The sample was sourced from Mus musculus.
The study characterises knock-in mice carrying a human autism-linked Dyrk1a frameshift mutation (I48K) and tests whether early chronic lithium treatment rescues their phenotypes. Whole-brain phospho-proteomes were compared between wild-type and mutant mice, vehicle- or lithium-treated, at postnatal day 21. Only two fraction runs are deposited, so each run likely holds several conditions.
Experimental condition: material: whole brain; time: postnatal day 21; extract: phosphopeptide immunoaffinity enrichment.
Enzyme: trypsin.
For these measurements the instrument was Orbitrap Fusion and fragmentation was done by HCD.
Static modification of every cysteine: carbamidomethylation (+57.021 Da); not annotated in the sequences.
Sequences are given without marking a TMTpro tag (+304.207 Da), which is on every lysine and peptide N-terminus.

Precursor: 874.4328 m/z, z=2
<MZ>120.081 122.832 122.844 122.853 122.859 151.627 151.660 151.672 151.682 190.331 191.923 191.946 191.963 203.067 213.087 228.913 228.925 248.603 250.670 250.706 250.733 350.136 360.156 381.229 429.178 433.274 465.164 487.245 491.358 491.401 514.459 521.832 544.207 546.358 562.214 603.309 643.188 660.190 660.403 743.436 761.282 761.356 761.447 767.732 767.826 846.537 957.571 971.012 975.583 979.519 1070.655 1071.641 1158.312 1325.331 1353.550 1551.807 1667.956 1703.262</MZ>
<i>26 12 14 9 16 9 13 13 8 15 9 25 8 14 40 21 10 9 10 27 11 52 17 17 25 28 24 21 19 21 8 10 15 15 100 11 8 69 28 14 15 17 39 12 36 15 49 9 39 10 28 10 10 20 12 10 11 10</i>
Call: QLNTITLPDFS(+79.97)D
Confidence in the match: very high
Modifications: phosphorylation on S11
Formula: C68[13C]7H120N15[15N]2O28P
Calculated mass: 1746.8402 Da
Cleavages seen: 6 of 11
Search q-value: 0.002
Protein's organism: Mus musculus
Observed mass: 1746.851 Da
Order not shown by the fragments: I5-T6, P8-D12
Peak labels: 660.19 is y5, 433.27 is b1, 546.36 is b2, 660.40 is b3, 761.45 is b4, 975.58 is b6, 203.07 is y2-H3PO4, 350.14 is y3-H3PO4, 465.16 is y4-H3PO4, 562.21 is y5-H3PO4, 743.44 is b4-H2O, 957.57 is b6-H2O, 1070.66 is b7-H2O, 1071.64 is b7-NH3, 213.09 is internal-PD, 360.16 is internal-PDF, 120.08 is imm. F